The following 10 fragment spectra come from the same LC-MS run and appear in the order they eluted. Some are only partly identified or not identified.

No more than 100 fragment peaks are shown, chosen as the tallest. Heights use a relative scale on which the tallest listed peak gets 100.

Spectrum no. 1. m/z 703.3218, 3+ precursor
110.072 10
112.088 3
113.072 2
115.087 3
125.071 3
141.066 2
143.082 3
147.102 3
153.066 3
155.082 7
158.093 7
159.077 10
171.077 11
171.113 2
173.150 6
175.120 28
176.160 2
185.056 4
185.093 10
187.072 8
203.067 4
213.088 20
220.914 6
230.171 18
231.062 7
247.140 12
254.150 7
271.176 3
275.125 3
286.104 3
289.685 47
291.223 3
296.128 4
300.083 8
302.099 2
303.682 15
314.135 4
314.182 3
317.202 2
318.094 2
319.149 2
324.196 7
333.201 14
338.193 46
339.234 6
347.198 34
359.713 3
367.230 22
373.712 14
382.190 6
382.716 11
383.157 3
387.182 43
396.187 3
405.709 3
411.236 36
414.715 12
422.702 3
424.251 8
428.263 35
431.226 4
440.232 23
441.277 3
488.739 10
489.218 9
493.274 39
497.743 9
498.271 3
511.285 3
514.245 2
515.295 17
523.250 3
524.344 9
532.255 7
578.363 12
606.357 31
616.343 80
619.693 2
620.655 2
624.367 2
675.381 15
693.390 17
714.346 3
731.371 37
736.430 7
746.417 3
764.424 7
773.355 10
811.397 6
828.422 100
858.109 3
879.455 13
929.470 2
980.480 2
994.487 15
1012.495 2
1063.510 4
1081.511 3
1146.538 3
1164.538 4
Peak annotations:
mz,ion
828.422,y8+
616.343,y6+
387.182,b5-H2O++
493.274,b3-H3PO4+
731.371,y7+
411.236,y4-NH3+
428.263,y4+
347.198,b5-H3PO4++
606.357,b4-H3PO4+
175.120,y1+
440.232,b7-H3PO4++
367.230,b1+
213.088,internal PD
230.171,tag ion
515.295,y5+
693.390,b5-H3PO4+
994.487,b8-H3PO4+
303.682,b4-H3PO4++
879.455,b7-H3PO4+
414.715,y8++
247.140,b3-H3PO4++
382.716,b6-H3PO4++
110.072,Imm-H
159.077,internal SA
185.093,internal SP
773.355,b5-H2O+
497.743,b8-H3PO4++
489.218,b7++
424.251,b2+
300.083,internal DDS-H2O
187.072,internal AD
254.150,internal PGV
158.093,y1-NH3+
155.082,internal PG
764.424,b6-H3PO4+
231.062,internal DD
811.397,y8-NH3+
339.234,a1+
314.135,internal TPD
185.056,internal DS-H2O
203.067,internal DS
296.128,b3++
314.182,y3-NH3+
396.187,b5++
714.346,y7-NH3+
405.709,y8-H2O++
112.088,Imm-R-NH3
422.702,b6-H2O++
498.271,y5-NH3+
1081.511,b9-H3PO4+
141.066,internal SA-H2O
318.094,internal DDS
929.470,y9+
302.099,internal ADD
Best candidate: (+229.16)-HGS(+79.97)LSADDSTPDTSPGVR (confidence 80%) / (+229.16)-HGSLS(+79.97)ADDSTPDTSPGVR (confidence 15%)

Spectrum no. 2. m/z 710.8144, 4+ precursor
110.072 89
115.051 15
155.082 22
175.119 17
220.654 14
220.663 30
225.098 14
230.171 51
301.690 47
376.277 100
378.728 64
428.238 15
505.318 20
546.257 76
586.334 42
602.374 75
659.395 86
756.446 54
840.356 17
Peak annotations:
mz,ion
376.277,y1+
110.072,Imm-H
659.395,y4+
546.257,b3-H3PO4+
602.374,y3+
378.728,y5++
756.446,y5+
230.171,tag ion
301.690,y3++
155.082,internal PG
505.318,y2+
840.356,b5+
115.051,internal GG
225.098,internal HS
Best candidate: (+229.16)-C(+57.02)SS(+79.97)PVDM(+15.99)DHSNAEGGQSPGPEK(+229.16) (confidence 70%) / (+229.16)-C(+57.02)S(+79.97)SPVDM(+15.99)DHSNAEGGQSPGPEK(+229.16) (confidence 15%)

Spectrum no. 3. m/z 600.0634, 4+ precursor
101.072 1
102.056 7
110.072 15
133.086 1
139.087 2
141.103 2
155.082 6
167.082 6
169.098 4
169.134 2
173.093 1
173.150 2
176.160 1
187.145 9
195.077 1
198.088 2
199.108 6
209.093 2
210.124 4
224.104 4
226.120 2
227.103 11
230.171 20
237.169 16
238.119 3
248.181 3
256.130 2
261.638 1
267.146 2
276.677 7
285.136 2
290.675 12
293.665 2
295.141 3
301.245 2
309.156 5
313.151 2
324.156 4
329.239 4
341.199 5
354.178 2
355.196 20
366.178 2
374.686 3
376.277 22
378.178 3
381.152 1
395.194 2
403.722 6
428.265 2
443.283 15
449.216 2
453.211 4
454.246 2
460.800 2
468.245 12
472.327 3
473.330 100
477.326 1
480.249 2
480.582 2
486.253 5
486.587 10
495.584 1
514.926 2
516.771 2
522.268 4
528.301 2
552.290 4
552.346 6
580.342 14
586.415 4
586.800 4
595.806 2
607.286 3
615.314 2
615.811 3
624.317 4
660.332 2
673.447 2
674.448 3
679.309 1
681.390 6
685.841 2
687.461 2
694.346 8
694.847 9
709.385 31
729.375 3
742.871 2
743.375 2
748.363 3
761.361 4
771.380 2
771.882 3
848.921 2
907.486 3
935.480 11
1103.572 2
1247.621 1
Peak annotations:
mz,ion
473.330,y2+
709.385,b4+
376.277,y1+
230.171,tag ion
355.196,b4++
237.169,y2++
443.283,b2+
110.072,Imm-H
580.342,b3+
468.245,b6++
290.675,b3++
935.480,b6+
227.103,internal EP
694.847,b12-H3PO4++ iso1
694.346,b12-H3PO4++
102.056,Imm-E
552.346,a3+
199.108,internal EP-CO
155.082,internal PG
403.722,b5++
681.390,a4+
586.800,b9-H2O++
552.290,b8++
329.239,b1+
324.156,internal PEP
169.098,internal PA
624.317,b10++
586.415,y3+
238.119,internal PAS-H2O
907.486,a6+
615.811,b10-H2O++ iso1
771.882,b14-H3PO4++ iso1
595.806,b9++
516.771,b7++
256.130,internal PAS
771.380,b14-H3PO4++
313.151,internal PASG
687.461,y4+
226.120,internal PGA
615.314,b10-H2O++
743.375,b13-H3PO4++ iso1
141.103,internal PA-CO
301.245,a1+
395.194,internal PEPA
1103.572,b8+
742.871,b13-H3PO4++
209.093,internal EP-H2O
1247.621,b10+
381.152,internal NHE
173.093,internal AT
Best candidate: (+229.16)-VNHEPEPASGAS(+79.97)PGATIPK(+229.16) (confidence 95%)
Mods: a TMT 6/10/11-plex tag on the N-terminus, phosphorylation on S12 and a TMT 6/10/11-plex tag on K19; Monoisotopic mass: 2396.2143 Da; Precursor error: +4.3 ppm; Order not shown by the fragments: A11-A15

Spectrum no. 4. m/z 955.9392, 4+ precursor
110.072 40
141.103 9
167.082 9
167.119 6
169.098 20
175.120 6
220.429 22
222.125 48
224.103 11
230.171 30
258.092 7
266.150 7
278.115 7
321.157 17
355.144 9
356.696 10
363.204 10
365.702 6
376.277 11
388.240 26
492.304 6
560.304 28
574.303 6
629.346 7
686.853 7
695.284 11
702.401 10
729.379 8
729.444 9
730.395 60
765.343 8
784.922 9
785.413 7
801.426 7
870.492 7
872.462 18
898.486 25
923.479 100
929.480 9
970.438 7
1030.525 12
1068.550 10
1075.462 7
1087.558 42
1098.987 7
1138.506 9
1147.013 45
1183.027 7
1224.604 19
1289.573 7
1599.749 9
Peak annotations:
mz,ion
730.395,b6+
1147.013,y22++
1087.558,y12+
110.072,Imm-H
230.171,tag ion
388.240,b2+
898.486,b8+
1224.604,y13+
872.462,y9+
1030.525,y11+
695.284,internal PPC(+57.02)PQD
702.401,a6+
363.204,internal PPPA
1068.550,b10-H3PO4+
355.144,internal PPC(+57.02)
1138.506,y22-NH3++
801.426,y8+
870.492,a8+
266.150,internal PPA
629.346,b5+
175.120,y1+
Best candidate: (+229.16)-GTPSGTPATS(+79.97)PPPAPPC(+57.02)PQDDC(+57.02)VHGSAAQASATAPR (confidence 80%) / (+229.16)-GTPSGTPAT(+79.97)SPPPAPPC(+57.02)PQDDC(+57.02)VHGSAAQASATAPR (confidence 10%)

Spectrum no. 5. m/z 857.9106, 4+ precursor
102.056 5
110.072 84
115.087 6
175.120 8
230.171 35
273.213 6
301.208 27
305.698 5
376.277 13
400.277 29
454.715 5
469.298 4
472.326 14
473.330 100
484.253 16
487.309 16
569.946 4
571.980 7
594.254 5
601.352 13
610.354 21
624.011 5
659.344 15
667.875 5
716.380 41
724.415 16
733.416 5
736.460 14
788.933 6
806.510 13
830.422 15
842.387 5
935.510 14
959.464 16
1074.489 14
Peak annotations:
mz,ion
473.330,y2+
110.072,Imm-H
716.380,b5+
230.171,tag ion
400.277,b2+
301.208,b1+
959.464,b7+
487.309,b3+
724.415,y11-H3PO4++
830.422,b6+
1074.489,b8+
935.510,y15-H3PO4++
806.510,y5+
601.352,b4+
376.277,y1+
788.933,y12-H3PO4++
273.213,a1+
102.056,Imm-E
305.698,y3++
667.875,y10-H3PO4++
469.298,b3-H2O+
Best candidate: (+229.16)-AVSNDNEDTNGDGVHEITSRDS(+79.97)PVHPK(+229.16) (confidence 65%) / (+229.16)-AVSNDNEDTNGDGVHEITS(+79.97)RDSPVHPK(+229.16) (confidence 20%) / (+229.16)-AVSNDNEDTNGDGVHEIT(+79.97)SRDSPVHPK(+229.16) (confidence 15%)

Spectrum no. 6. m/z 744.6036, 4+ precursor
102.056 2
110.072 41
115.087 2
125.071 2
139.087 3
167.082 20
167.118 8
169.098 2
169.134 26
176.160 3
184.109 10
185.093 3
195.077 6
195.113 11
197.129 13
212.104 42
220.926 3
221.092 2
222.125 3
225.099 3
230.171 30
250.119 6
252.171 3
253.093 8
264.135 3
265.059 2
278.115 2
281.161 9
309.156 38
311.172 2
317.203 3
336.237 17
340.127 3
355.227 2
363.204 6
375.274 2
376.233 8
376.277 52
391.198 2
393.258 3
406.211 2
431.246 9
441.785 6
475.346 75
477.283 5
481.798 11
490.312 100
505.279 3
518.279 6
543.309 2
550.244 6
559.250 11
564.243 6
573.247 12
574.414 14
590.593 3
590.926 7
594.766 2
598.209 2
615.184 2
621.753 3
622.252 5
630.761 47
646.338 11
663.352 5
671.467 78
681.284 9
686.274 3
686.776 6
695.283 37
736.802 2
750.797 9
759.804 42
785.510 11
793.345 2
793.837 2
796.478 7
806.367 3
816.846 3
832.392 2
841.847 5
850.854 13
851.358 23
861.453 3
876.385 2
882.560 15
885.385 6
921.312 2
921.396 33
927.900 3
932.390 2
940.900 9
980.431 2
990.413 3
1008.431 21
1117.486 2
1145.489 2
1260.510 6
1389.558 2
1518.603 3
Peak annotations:
mz,ion
490.312,y7++
671.467,y4+
475.346,y2+
376.277,y1+
630.761,b9++
759.804,b11++
212.104,internal PN
110.072,Imm-H
309.156,internal PPN
695.283,b10++
921.396,b6+
230.171,tag ion
169.134,internal PV-CO
851.358,b13-H3PO4++ iso1
1008.431,b7+
336.237,y4++
882.560,y6+
574.414,y3+
850.854,b13-H3PO4++
197.129,internal PV
573.247,b8++
785.510,y5+
195.113,internal PP
646.338,b4+
481.798,y7-NH3++
184.109,internal PN-CO
750.797,b11-H2O++
431.246,b2+
253.093,internal HD
167.118,internal PP-CO
518.279,b3+
441.785,y6++
564.243,b8-H2O++
1260.510,b9+
622.252,b9-NH3++
317.203,b1+
505.279,internal PPNPV
990.413,b7-H2O+
393.258,y5++
806.367,b5+
686.274,b10-H2O++
1518.603,b11+
225.099,internal SH
340.127,internal DSH
621.753,b9-H2O++
1145.489,b8+
102.056,Imm-E
1389.558,b10+
1117.486,a8+
980.431,a7+
311.172,internal NPV
406.211,internal PPNP
265.059,internal S(+79.97)P
Best candidate: (+229.16)-SNSQC(+57.02)DSHDEEIS(+79.97)PTPPNPVVK(+229.16) (confidence 95%)
Mods: a TMT 6/10/11-plex tag on the N-terminus, carbamidomethylation on C5, phosphorylation on S13 and a TMT 6/10/11-plex tag on K22; Monoisotopic mass: 2974.3785 Da; Precursor error: +2.3 ppm; Order not shown by the fragments: I12-T15

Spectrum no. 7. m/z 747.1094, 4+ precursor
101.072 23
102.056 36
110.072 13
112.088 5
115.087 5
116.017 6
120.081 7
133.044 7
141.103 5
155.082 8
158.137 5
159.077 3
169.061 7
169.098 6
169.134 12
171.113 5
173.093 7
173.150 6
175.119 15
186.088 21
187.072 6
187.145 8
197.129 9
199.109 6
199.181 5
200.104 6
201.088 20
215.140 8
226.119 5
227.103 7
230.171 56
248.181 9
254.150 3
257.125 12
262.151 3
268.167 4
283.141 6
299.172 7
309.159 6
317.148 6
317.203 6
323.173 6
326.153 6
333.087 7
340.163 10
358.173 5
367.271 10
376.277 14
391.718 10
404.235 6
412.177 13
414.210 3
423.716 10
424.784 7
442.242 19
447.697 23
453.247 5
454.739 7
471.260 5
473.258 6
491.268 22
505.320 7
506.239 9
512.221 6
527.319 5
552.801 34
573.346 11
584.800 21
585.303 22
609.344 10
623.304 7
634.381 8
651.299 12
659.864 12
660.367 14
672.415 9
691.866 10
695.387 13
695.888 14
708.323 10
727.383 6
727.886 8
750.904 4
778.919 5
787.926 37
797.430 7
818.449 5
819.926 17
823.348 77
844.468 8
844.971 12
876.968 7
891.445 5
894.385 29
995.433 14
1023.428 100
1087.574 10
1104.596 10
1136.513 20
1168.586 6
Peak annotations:
mz,ion
1023.428,b8+
823.348,b6+
230.171,tag ion
102.056,Imm-E
894.385,b7+
101.072,Imm-Q
585.303,y11-H3PO4++ iso1
491.268,b3+
584.800,y11-H3PO4++
1136.513,b9+
442.242,y4-CH4SO+
819.926,y16-H3PO4++
175.119,y1+
995.433,a8+
257.125,internal GQA
651.299,b4+
708.323,b5+
391.718,y7-CH4SO++
423.716,y7++
691.866,y13-H3PO4++
506.239,y4+
727.886,y14-H3PO4++ iso1
299.172,internal LGQ
333.087,internal C(+57.02)GD
623.304,a4+
133.044,Imm-C(cam)
727.383,y14-H3PO4++
404.235,b2+
317.203,b1+
1168.586,y11-H3PO4+
473.258,b3-H2O+
112.088,Imm-R-NH3
358.173,internal GQAT
262.151,y2+
254.150,internal PVG
Best candidate: (+229.16)-SSSC(+57.02)GDAELLGQATLPVGS(+79.97)PSRPM(+15.99)SR (confidence 95%)
Mods: a TMT 6/10/11-plex tag on the N-terminus, carbamidomethylation on C4, phosphorylation on S19 and oxidation on M24; Monoisotopic mass: 2984.3936 Da; Precursor error: +5.0 ppm; Order not shown by the fragments: L10-S19, P20-R22, P23-M24

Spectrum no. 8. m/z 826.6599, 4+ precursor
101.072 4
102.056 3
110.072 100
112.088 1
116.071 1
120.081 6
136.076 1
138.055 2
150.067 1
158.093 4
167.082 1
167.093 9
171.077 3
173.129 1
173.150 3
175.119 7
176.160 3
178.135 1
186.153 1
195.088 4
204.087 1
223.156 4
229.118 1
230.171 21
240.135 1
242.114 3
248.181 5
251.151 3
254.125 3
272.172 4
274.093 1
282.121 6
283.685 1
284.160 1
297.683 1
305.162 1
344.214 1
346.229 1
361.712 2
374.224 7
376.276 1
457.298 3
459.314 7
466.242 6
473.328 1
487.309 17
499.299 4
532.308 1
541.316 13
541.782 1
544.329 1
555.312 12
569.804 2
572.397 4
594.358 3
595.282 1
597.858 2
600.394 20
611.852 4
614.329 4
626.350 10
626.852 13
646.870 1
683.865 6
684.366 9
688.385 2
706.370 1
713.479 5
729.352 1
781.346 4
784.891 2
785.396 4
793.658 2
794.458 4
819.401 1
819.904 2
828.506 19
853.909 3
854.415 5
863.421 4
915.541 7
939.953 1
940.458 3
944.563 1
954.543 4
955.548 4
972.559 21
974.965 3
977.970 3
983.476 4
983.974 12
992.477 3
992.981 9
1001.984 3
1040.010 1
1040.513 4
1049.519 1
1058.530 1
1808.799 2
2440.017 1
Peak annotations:
mz,ion
110.072,Imm-H
230.171,tag ion
972.559,b8+
600.394,b4+
828.506,b6+
487.309,b3+
626.852,y9++ iso1
555.312,b9++
626.350,y9++
684.366,y10++ iso1
167.093,internal GH-CO
915.541,b7+
175.119,y1+
374.224,b2+
459.314,a3+
282.121,internal SGH
683.865,y10++
466.242,y4+
120.081,Imm-F
713.479,b5+
572.397,a4+
611.852,b10++
158.093,y1-NH3+
781.346,y7+
223.156,internal HL-CO
954.543,b8-H2O+
195.088,internal GH
992.477,y17-H3PO4++
251.151,internal HL
102.056,Imm-E
569.804,y8++
784.891,y12++
819.904,y13-H3PO4++ iso1
305.162,y2-NH3+
346.229,a2+
229.118,internal LD
112.088,Imm-R-NH3
819.401,y13-H3PO4++
544.329,internal K(+229.16)GE
944.563,a8+
595.282,y5+
Best candidate: (+229.16)-GSIILDSGHLSTASS(+79.97)SDDLK(+229.16)GEEGSFR (confidence 70%) / (+229.16)-GSIILDSGHLSTASSS(+79.97)DDLK(+229.16)GEEGSFR (confidence 10%) / (+229.16)-GSIILDSGHLSTAS(+79.97)SSDDLK(+229.16)GEEGSFR (confidence 10%) / (+229.16)-GSIILDSGHLS(+79.97)TASSSDDLK(+229.16)GEEGSFR (confidence 5%)

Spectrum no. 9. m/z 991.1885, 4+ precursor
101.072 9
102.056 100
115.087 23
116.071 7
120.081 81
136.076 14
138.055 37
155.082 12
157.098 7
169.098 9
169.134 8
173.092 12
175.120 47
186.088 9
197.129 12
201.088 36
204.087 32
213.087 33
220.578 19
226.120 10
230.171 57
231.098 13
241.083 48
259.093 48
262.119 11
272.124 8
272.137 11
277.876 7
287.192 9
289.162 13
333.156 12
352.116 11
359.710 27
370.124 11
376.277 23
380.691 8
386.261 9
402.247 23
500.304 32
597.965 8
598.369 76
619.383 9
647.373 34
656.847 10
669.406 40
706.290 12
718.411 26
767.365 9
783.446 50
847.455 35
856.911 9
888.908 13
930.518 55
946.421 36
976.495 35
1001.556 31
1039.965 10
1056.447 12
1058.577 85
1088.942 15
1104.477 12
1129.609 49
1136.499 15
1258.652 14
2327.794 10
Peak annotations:
mz,ion
102.056,Imm-E
1058.577,y10+
120.081,Imm-F
598.369,y5+
230.171,tag ion
930.518,y8+
783.446,y7+
1129.609,y11+
241.083,internal EE-H2O
259.093,internal EE
175.120,y1+
669.406,y6+
201.088,internal AE
847.455,b6+
976.495,b7+
647.373,b4+
500.304,b3+
1001.556,y9+
718.411,b5+
402.247,y3+
1258.652,y12+
289.162,y2+
888.908,b14-H3PO4++
231.098,internal EE-CO
197.129,internal PV
173.092,internal AE-CO
333.156,internal NFA
262.119,internal NF
272.137,y2-NH3+
169.098,internal AP
287.192,b1+
386.261,b2+
186.088,internal NA
272.124,internal EAA
169.134,internal PV-CO
Best candidate: (+229.16)-GVNFAEEPM(+15.99)RS(+79.97)DSENGEEEEAAEAGAFNAPVINR (confidence 50%) / (+229.16)-GVNFAEEPM(+15.99)RSDS(+79.97)ENGEEEEAAEAGAFNAPVINR (confidence 45%)

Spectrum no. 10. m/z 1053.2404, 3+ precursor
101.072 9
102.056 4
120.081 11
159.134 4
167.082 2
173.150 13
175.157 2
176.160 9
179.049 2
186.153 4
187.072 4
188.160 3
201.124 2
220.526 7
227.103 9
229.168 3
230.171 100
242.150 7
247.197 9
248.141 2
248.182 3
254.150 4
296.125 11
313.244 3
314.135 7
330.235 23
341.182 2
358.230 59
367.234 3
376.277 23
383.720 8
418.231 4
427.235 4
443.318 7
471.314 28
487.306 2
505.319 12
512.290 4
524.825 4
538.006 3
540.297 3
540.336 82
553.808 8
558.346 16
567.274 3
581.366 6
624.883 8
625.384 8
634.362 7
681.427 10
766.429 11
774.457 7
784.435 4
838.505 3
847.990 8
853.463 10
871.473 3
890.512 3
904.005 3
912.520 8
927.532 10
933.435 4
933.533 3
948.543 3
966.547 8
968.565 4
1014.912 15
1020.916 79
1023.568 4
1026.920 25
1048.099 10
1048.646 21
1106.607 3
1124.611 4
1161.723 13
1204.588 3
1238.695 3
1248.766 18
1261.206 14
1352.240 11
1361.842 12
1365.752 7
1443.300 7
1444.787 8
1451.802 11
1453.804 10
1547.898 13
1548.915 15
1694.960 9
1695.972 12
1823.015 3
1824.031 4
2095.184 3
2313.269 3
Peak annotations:
mz,ion
230.171,tag ion
540.336,b3-H3PO4+
358.230,b1+
471.314,b2+
376.277,y1+
330.235,a1+
1048.646,y5+
1248.766,y7+
1547.898,y10+
1161.723,y6+
1361.842,y8+
1695.972,y11+ iso1
505.319,y2+
120.081,Imm-F
296.125,internal PES-H2O
766.429,b5-H3PO4+
853.463,b6-H3PO4+
681.427,y8++
101.072,Imm-Q
1694.960,y11+
227.103,internal PE
625.384,y7++ iso1
966.547,b7-H3PO4+
624.883,y7++
847.990,y11++
314.135,internal PES
242.150,internal LQ
634.362,y3+
443.318,a2+
1365.752,b11-H3PO4+
774.457,y10++
581.366,y6++
1124.611,b9-H3PO4+
933.435,b6-H2O+
1824.031,y12+ iso1
968.565,y13++
1023.568,b8-H3PO4+
524.825,y5++
187.072,internal GE
102.056,Imm-E
1204.588,b9-H2O+
1823.015,y12+
487.306,y2-H2O+
201.124,internal SL
Best candidate: (+229.16)-QLS(+79.97)PESLGTLQFGELSLGK(+229.16)EEK(+229.16) (confidence 50%) / (+229.16)-QLSPES(+79.97)LGTLQFGELSLGK(+229.16)EEK(+229.16) (confidence 45%)

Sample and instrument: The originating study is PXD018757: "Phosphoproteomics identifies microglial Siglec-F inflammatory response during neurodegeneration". The sample analysed here came from Mus musculus. Recorded for this sample: method: TMT labelled, phosphopeptide enrichment, LC-MS/MS. Protease for the digest: trypsin. The spectra were recorded with HCD fragmentation.